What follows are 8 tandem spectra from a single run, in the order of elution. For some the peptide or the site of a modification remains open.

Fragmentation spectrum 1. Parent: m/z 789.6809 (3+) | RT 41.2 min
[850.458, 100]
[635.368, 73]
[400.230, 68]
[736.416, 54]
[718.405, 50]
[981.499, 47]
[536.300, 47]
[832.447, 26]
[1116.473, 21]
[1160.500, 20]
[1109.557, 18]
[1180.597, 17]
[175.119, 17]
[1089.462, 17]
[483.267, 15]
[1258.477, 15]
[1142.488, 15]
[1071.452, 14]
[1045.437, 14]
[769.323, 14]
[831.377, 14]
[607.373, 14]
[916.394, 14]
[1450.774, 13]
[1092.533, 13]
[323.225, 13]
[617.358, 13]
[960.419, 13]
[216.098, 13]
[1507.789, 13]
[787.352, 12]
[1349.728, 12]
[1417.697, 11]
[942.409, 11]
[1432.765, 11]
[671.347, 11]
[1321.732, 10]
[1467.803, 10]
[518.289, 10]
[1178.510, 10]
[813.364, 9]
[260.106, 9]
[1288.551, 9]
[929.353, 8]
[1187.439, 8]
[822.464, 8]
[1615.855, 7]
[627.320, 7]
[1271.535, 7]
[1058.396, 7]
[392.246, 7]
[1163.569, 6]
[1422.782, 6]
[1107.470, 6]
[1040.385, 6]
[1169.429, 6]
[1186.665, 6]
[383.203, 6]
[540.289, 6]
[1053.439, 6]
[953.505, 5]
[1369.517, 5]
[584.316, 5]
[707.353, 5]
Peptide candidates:
  [+304.2071]-SGSVTNMQAEEC[+57.0215]STT[+79.9663]PQR - 98%
Chemical formula: C84[13C]7H153N26[15N]2O39PS2; Matched intensity: 75%
Labelled peaks:
[850.458, 100] b(6)
[635.368, 73] b(4)
[400.230, 68] y(3)
[736.416, 54] b(5)
[718.405, 50] b(5)-18
[981.499, 47] b(7)
[536.300, 47] b(3)
[832.447, 26] b(6)-18
[1116.473, 21] unknown
[1160.500, 20] y(10)-98
[1109.557, 18] b(8)
[1180.597, 17] b(9)
[175.119, 17] y(1)
[1089.462, 17] y(9)-98
[483.267, 15] y(4)-98
[1258.477, 15] y(10)
[1142.488, 15] unknown
[1071.452, 14] unknown
[1045.437, 14] unknown
[769.323, 14] y(6)
[831.377, 14] y(7)-98
[607.373, 14] a(4)
[916.394, 14] unknown
[1450.774, 13] unknown
[1092.533, 13] b(8)-17
[323.225, 13] unknown
[617.358, 13] b(4)-18
[960.419, 13] y(8)-98
[216.098, 13] TN internal
[1507.789, 13] unknown
[787.352, 12] unknown
[1349.728, 12] unknown
[1417.697, 11] unknown
[942.409, 11] unknown
[1432.765, 11] unknown
[671.347, 11] y(6)-98
[1321.732, 10] unknown
[1467.803, 10] unknown
[518.289, 10] b(3)-18
[1178.510, 10] unknown
[813.364, 9] unknown
[260.106, 9] MQ internal
[1288.551, 9] y(11)-98
[929.353, 8] y(7)
[1187.439, 8] y(9)
[822.464, 8] a(6)
[1615.855, 7] unknown
[627.320, 7] unknown
[1271.535, 7] unknown
[1058.396, 7] y(8)
[392.246, 7] b(1)
[1163.569, 6] b(9)-17
[1422.782, 6] unknown
[1107.470, 6] unknown
[1040.385, 6] y(8)-18
[1169.429, 6] y(9)-18
[1186.665, 6] unknown
[383.203, 6] y(3)-17
[540.289, 6] unknown
[1053.439, 6] unknown
[953.505, 5] a(7)
[1369.517, 5] y(11)-17
[584.316, 5] y(5)-98
[707.353, 5] unknown

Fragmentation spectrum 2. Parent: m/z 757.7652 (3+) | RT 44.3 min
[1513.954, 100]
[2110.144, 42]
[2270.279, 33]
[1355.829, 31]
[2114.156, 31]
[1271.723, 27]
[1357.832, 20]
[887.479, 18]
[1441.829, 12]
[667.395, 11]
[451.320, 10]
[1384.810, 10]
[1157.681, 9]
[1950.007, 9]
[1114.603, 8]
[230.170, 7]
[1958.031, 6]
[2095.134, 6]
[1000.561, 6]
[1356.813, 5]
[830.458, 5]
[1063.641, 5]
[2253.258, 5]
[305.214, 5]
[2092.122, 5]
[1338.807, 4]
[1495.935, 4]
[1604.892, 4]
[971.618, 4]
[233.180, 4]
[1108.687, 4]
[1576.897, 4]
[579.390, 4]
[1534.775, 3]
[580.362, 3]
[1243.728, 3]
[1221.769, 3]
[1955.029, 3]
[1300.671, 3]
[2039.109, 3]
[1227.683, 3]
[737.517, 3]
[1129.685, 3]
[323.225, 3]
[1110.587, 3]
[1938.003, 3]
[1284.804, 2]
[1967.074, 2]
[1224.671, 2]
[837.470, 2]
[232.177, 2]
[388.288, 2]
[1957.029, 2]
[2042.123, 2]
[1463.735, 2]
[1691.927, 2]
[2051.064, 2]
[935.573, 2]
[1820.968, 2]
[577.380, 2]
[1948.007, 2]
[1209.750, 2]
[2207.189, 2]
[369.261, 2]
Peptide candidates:
  [+304.2071]-K[+304.2071]AYGENIGYSEK[+304.2071] - 99%
Chemical formula: C84[13C]21H166N18[15N]6O30; Matched intensity: 31%
Labelled peaks:
[1513.954, 100] unknown
[2110.144, 42] unknown
[2270.279, 33] unknown
[1355.829, 31] unknown
[2114.156, 31] unknown
[1271.723, 27] b(6)
[1357.832, 20] unknown
[887.479, 18] y(5)
[1441.829, 12] b(8)
[667.395, 11] y(3)
[451.320, 10] y(1)
[1384.810, 10] b(7)
[1157.681, 9] b(5)
[1950.007, 9] unknown
[1114.603, 8] y(7)
[230.170, 7] unknown
[1958.031, 6] unknown
[2095.134, 6] unknown
[1000.561, 6] y(6)
[1356.813, 5] a(7)
[830.458, 5] y(4)
[1063.641, 5] unknown
[2253.258, 5] unknown
[305.214, 5] cleaved tag
[2092.122, 5] unknown
[1338.807, 4] unknown
[1495.935, 4] unknown
[1604.892, 4] b(9)
[971.618, 4] b(3)
[233.180, 4] unknown
[1108.687, 4] unknown
[1576.897, 4] a(9)
[579.390, 4] unknown
[1534.775, 3] y(11)
[580.362, 3] y(2)
[1243.728, 3] a(6)
[1221.769, 3] unknown
[1955.029, 3] unknown
[1300.671, 3] y(9)
[2039.109, 3] unknown
[1227.683, 3] unknown
[737.517, 3] b(1)
[1129.685, 3] a(5)
[323.225, 3] unknown
[1110.587, 3] unknown
[1938.003, 3] unknown
[1284.804, 2] unknown
[1967.074, 2] unknown
[1224.671, 2] unknown
[837.470, 2] unknown
[232.177, 2] unknown
[388.288, 2] unknown
[1957.029, 2] unknown
[2042.123, 2] unknown
[1463.735, 2] y(10)
[1691.927, 2] b(10)
[2051.064, 2] unknown
[935.573, 2] unknown
[1820.968, 2] b(11)
[577.380, 2] unknown
[1948.007, 2] unknown
[1209.750, 2] unknown
[2207.189, 2] unknown
[369.261, 2] b(1)^2+

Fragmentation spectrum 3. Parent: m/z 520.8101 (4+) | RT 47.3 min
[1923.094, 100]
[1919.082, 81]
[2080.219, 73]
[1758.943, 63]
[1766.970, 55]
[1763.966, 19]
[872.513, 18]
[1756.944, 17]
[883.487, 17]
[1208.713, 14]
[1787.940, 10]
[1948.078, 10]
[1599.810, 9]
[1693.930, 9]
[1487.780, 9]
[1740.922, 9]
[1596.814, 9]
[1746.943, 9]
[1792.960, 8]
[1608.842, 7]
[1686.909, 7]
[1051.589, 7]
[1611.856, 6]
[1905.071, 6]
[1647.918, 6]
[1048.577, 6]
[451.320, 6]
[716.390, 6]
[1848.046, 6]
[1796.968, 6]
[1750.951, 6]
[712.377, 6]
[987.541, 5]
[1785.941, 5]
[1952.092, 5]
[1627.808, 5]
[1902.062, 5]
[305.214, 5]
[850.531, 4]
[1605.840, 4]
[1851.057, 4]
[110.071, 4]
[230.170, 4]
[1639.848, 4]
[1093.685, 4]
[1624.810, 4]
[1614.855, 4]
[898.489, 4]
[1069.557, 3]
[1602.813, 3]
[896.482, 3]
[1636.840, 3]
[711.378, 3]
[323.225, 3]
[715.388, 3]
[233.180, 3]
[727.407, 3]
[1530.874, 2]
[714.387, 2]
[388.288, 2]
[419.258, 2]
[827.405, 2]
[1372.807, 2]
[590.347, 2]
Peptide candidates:
  [+304.2071]-NLK[+304.2071]EDGISAAK[+304.2071] + a sodium ion in place of a proton (+21.982 Da) (site open) - 40%
Labelled peaks:
[1923.094, 100] unknown
[1919.082, 81] unknown
[2080.219, 73] precursor
[1758.943, 63] unknown
[1766.970, 55] unknown
[1763.966, 19] unknown
[872.513, 18] unknown
[1756.944, 17] unknown
[883.487, 17] unknown
[1208.713, 14] unknown
[1787.940, 10] unknown
[1948.078, 10] unknown
[1599.810, 9] unknown
[1693.930, 9] unknown
[1487.780, 9] unknown
[1740.922, 9] unknown
[1596.814, 9] unknown
[1746.943, 9] unknown
[1792.960, 8] unknown
[1608.842, 7] unknown
[1686.909, 7] unknown
[1051.589, 7] unknown
[1611.856, 6] unknown
[1905.071, 6] unknown
[1647.918, 6] unknown
[1048.577, 6] unknown
[451.320, 6] y(1)
[716.390, 6] unknown
[1848.046, 6] unknown
[1796.968, 6] unknown
[1750.951, 6] unknown
[712.377, 6] unknown
[987.541, 5] y(7)
[1785.941, 5] unknown
[1952.092, 5] unknown
[1627.808, 5] unknown
[1902.062, 5] unknown
[305.214, 5] cleaved tag
[850.531, 4] y(6)
[1605.840, 4] unknown
[1851.057, 4] unknown
[110.071, 4] unknown
[230.170, 4] unknown
[1639.848, 4] unknown
[1093.685, 4] b(4)
[1624.810, 4] unknown
[1614.855, 4] unknown
[898.489, 4] unknown
[1069.557, 3] unknown
[1602.813, 3] unknown
[896.482, 3] unknown
[1636.840, 3] unknown
[711.378, 3] unknown
[323.225, 3] unknown
[715.388, 3] unknown
[233.180, 3] unknown
[727.407, 3] unknown
[1530.874, 2] y(9)-18
[714.387, 2] unknown
[388.288, 2] unknown
[419.258, 2] b(1)
[827.405, 2] unknown
[1372.807, 2] unknown
[590.347, 2] unknown

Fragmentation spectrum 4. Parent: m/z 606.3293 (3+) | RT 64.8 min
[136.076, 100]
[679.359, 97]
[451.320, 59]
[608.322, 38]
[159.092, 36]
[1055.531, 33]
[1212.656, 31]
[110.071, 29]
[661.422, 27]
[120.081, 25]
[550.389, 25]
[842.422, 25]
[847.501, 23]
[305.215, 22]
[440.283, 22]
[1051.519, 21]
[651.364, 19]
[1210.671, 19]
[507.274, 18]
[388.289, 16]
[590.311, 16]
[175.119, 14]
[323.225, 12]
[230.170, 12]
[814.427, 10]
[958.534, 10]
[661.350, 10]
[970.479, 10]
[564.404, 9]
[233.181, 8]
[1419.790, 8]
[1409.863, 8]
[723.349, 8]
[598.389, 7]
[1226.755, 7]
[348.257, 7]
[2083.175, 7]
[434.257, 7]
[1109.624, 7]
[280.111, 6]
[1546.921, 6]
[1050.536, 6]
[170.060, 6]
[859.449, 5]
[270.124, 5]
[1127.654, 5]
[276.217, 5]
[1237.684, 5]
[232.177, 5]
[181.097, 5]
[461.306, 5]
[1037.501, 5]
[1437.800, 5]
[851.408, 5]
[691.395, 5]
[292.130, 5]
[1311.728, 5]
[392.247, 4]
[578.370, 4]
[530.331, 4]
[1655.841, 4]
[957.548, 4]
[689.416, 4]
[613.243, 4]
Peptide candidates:
  [+304.2071]-SDTAYQWN[-17.0265]LK[+304.2071] - 75%
Labelled peaks:
[136.076, 100] imm Y
[679.359, 97] b(4)
[451.320, 59] y(1)
[608.322, 38] b(3)
[159.092, 36] imm W
[1055.531, 33] unknown
[1212.656, 31] unknown
[110.071, 29] unknown
[661.422, 27] y(3)
[120.081, 25] unknown
[550.389, 25] unknown
[842.422, 25] b(5)
[847.501, 23] y(4)
[305.215, 22] cleaved tag
[440.283, 22] unknown
[1051.519, 21] unknown
[651.364, 19] a(4)
[1210.671, 19] unknown
[507.274, 18] b(2)
[388.289, 16] unknown
[590.311, 16] b(3)-18
[175.119, 14] unknown
[323.225, 12] unknown
[230.170, 12] unknown
[814.427, 10] a(5)
[958.534, 10] y(5)-17
[661.350, 10] b(4)-18
[970.479, 10] b(6)
[564.404, 9] y(2)
[233.181, 8] unknown
[1419.790, 8] unknown
[1409.863, 8] unknown
[723.349, 8] unknown
[598.389, 7] unknown
[1226.755, 7] unknown
[348.257, 7] unknown
[2083.175, 7] unknown
[434.257, 7] unknown
[1109.624, 7] unknown
[280.111, 6] unknown
[1546.921, 6] unknown
[1050.536, 6] unknown
[170.060, 6] unknown
[859.449, 5] unknown
[270.124, 5] unknown
[1127.654, 5] unknown
[276.217, 5] unknown
[1237.684, 5] unknown
[232.177, 5] unknown
[181.097, 5] unknown
[461.306, 5] unknown
[1037.501, 5] unknown
[1437.800, 5] unknown
[851.408, 5] unknown
[691.395, 5] unknown
[292.130, 5] YQ internal
[1311.728, 5] unknown
[392.247, 4] b(1)
[578.370, 4] unknown
[530.331, 4] unknown
[1655.841, 4] unknown
[957.548, 4] unknown
[689.416, 4] unknown
[613.243, 4] unknown

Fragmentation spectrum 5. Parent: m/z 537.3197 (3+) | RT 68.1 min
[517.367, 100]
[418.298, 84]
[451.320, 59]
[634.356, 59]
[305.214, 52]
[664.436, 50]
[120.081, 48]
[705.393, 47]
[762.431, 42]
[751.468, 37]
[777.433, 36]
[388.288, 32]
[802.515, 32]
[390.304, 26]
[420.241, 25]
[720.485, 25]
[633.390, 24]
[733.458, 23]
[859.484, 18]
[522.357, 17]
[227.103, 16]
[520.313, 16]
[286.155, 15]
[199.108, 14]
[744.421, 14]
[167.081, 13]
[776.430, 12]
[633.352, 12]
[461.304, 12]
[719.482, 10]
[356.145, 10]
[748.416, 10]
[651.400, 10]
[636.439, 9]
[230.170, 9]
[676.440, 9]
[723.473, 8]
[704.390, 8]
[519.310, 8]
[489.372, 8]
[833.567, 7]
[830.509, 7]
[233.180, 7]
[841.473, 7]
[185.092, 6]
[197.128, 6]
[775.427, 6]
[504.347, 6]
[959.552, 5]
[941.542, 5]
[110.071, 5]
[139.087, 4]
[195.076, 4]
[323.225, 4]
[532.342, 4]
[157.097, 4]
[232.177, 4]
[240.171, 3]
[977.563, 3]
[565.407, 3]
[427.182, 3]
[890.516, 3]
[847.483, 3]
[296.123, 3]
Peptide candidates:
  [+304.2071]-IVFSPE[-18.0106]EAK[+304.2071] - 85%
Chemical formula: C63[13C]14H122N12[15N]4O20; Matched intensity: 58%
Labelled peaks:
[517.367, 100] b(2)
[418.298, 84] b(1)
[451.320, 59] y(1)
[634.356, 59] unknown
[305.214, 52] cleaved tag
[664.436, 50] b(3)
[120.081, 48] imm F
[705.393, 47] unknown
[762.431, 42] y(4)
[751.468, 37] b(4)
[777.433, 36] unknown
[388.288, 32] unknown
[802.515, 32] unknown
[390.304, 26] a(1)
[420.241, 25] unknown
[720.485, 25] unknown
[633.390, 24] y(3)-18
[733.458, 23] b(4)-18
[859.484, 18] y(5)
[522.357, 17] y(2)
[227.103, 16] unknown
[520.313, 16] unknown
[286.155, 15] unknown
[199.108, 14] unknown
[744.421, 14] y(4)-18
[167.081, 13] SP-18 internal
[776.430, 12] unknown
[633.352, 12] unknown
[461.304, 12] unknown
[719.482, 10] unknown
[356.145, 10] unknown
[748.416, 10] unknown
[651.400, 10] y(3)
[636.439, 9] a(3)
[230.170, 9] unknown
[676.440, 9] unknown
[723.473, 8] a(4)
[704.390, 8] unknown
[519.310, 8] unknown
[489.372, 8] a(2)
[833.567, 7] unknown
[830.509, 7] b(5)-18
[233.180, 7] unknown
[841.473, 7] y(5)-18
[185.092, 6] SP internal
[197.128, 6] unknown
[775.427, 6] unknown
[504.347, 6] y(2)-18
[959.552, 5] b(6)
[941.542, 5] b(6)-18
[110.071, 5] unknown
[139.087, 4] unknown
[195.076, 4] unknown
[323.225, 4] unknown
[532.342, 4] unknown
[157.097, 4] SP-28 internal
[232.177, 4] unknown
[240.171, 3] unknown
[977.563, 3] unknown
[565.407, 3] unknown
[427.182, 3] unknown
[890.516, 3] unknown
[847.483, 3] unknown
[296.123, 3] SPE[-18.0106] internal

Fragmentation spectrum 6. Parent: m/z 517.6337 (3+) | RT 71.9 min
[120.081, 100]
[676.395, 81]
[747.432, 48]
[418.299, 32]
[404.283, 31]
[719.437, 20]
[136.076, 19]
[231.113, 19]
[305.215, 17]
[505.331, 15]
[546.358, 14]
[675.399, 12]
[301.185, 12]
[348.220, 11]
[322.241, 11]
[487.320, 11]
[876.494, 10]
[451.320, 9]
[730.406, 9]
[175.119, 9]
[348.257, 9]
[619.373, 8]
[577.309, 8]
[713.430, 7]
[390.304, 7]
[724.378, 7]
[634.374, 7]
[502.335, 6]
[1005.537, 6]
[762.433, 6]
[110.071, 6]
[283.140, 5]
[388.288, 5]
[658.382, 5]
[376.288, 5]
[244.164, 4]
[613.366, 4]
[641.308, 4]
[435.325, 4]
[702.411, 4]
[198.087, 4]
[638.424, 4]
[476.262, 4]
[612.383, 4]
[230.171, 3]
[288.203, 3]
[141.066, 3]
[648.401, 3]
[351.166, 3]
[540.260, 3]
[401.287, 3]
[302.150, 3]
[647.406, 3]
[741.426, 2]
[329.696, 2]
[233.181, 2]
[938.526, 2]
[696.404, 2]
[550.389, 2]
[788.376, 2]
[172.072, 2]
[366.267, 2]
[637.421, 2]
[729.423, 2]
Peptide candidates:
  [+304.2071]-LQEYT[-18.0106]QTILR - 90%
Chemical formula: C64[13C]7H116N16[15N]2O20; Matched intensity: 24%
Labelled peaks:
[120.081, 100] unknown
[676.395, 81] unknown
[747.432, 48] unknown
[418.299, 32] b(1)
[404.283, 31] unknown
[719.437, 20] unknown
[136.076, 19] imm Y
[231.113, 19] unknown
[305.215, 17] cleaved tag
[505.331, 15] unknown
[546.358, 14] b(2)
[675.399, 12] b(3)
[301.185, 12] unknown
[348.220, 11] unknown
[322.241, 11] unknown
[487.320, 11] unknown
[876.494, 10] y(7)
[451.320, 9] unknown
[730.406, 9] unknown
[175.119, 9] y(1)
[348.257, 9] unknown
[619.373, 8] unknown
[577.309, 8] unknown
[713.430, 7] y(6)
[390.304, 7] a(1)
[724.378, 7] unknown
[634.374, 7] unknown
[502.335, 6] y(4)
[1005.537, 6] y(8)
[762.433, 6] unknown
[110.071, 6] unknown
[283.140, 5] unknown
[388.288, 5] unknown
[658.382, 5] unknown
[376.288, 5] unknown
[244.164, 4] unknown
[613.366, 4] y(5)-17
[641.308, 4] unknown
[435.325, 4] unknown
[702.411, 4] unknown
[198.087, 4] unknown
[638.424, 4] unknown
[476.262, 4] unknown
[612.383, 4] y(5)-18
[230.171, 3] unknown
[288.203, 3] y(2)
[141.066, 3] unknown
[648.401, 3] unknown
[351.166, 3] unknown
[540.260, 3] unknown
[401.287, 3] y(3)
[302.150, 3] unknown
[647.406, 3] a(3)
[741.426, 2] unknown
[329.696, 2] unknown
[233.181, 2] unknown
[938.526, 2] unknown
[696.404, 2] y(6)-17
[550.389, 2] unknown
[788.376, 2] unknown
[172.072, 2] unknown
[366.267, 2] unknown
[637.421, 2] unknown
[729.423, 2] unknown

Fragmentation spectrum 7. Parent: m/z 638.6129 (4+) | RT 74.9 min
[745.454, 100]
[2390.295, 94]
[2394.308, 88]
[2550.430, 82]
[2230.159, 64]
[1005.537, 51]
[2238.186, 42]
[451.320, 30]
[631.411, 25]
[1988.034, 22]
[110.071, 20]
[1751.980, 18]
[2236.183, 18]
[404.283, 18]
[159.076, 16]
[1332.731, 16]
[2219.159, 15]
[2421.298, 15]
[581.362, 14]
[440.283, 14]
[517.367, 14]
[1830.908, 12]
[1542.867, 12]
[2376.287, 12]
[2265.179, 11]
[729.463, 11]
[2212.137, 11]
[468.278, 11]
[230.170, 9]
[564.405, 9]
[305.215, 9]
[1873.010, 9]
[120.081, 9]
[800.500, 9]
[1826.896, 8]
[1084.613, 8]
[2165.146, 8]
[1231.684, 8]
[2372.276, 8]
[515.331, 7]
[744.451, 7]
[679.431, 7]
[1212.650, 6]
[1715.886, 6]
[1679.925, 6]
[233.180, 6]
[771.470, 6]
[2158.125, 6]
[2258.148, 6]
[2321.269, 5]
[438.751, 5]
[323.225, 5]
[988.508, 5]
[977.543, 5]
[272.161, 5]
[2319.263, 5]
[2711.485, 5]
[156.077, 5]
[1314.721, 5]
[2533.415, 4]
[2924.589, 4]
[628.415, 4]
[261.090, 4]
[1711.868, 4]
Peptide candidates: unassigned

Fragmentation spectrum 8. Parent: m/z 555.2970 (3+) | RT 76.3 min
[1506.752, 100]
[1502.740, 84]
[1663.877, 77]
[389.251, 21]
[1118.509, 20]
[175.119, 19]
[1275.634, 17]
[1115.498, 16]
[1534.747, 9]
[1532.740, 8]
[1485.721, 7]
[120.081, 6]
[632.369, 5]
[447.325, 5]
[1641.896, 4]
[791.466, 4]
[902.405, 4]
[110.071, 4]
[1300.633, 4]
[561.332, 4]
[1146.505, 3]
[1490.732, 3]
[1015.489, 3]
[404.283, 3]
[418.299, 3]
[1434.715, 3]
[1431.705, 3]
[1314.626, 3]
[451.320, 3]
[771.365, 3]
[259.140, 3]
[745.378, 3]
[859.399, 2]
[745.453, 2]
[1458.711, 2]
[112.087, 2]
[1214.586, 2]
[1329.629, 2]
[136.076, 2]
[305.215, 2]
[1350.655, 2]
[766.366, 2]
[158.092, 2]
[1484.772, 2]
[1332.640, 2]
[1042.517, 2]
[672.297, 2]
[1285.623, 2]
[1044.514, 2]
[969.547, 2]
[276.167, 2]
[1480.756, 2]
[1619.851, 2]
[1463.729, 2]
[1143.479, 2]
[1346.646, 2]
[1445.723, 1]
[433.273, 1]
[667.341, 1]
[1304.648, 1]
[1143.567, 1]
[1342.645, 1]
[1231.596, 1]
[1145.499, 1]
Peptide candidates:
  [+304.2071]-GAAGALMVYDITR + a sodium ion in place of a proton (+21.982 Da) (site open) - 90%
Labelled peaks:
[1506.752, 100] unknown
[1502.740, 84] unknown
[1663.877, 77] precursor
[389.251, 21] y(3)
[1118.509, 20] unknown
[175.119, 19] y(1)
[1275.634, 17] b(10)
[1115.498, 16] unknown
[1534.747, 9] unknown
[1532.740, 8] unknown
[1485.721, 7] unknown
[120.081, 6] unknown
[632.369, 5] b(5)
[447.325, 5] unknown
[1641.896, 4] unknown
[791.466, 4] unknown
[902.405, 4] y(7)-17
[110.071, 4] unknown
[1300.633, 4] unknown
[561.332, 4] b(4)
[1146.505, 3] unknown
[1490.732, 3] unknown
[1015.489, 3] y(8)-17
[404.283, 3] unknown
[418.299, 3] unknown
[1434.715, 3] unknown
[1431.705, 3] unknown
[1314.626, 3] unknown
[451.320, 3] unknown
[771.365, 3] y(6)-17
[259.140, 3] y(2)-17
[745.378, 3] unknown
[859.399, 2] unknown
[745.453, 2] b(6)
[1458.711, 2] unknown
[112.087, 2] imm R-17
[1214.586, 2] y(11)-17
[1329.629, 2] unknown
[136.076, 2] imm Y
[305.215, 2] cleaved tag
[1350.655, 2] unknown
[766.366, 2] unknown
[158.092, 2] y(1)-17
[1484.772, 2] unknown
[1332.640, 2] unknown
[1042.517, 2] unknown
[672.297, 2] y(5)-17
[1285.623, 2] y(12)-17
[1044.514, 2] unknown
[969.547, 2] unknown
[276.167, 2] y(2)
[1480.756, 2] unknown
[1619.851, 2] unknown
[1463.729, 2] unknown
[1143.479, 2] unknown
[1346.646, 2] unknown
[1445.723, 1] unknown
[433.273, 1] b(2)
[667.341, 1] unknown
[1304.648, 1] unknown
[1143.567, 1] unknown
[1342.645, 1] unknown
[1231.596, 1] unknown
[1145.499, 1] unknown

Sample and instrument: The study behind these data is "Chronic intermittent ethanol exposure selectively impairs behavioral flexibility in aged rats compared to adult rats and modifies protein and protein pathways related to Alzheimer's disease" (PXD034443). Organism: Rattus norvegicus. Digest: trypsin. Instrument: Q Exactive HF.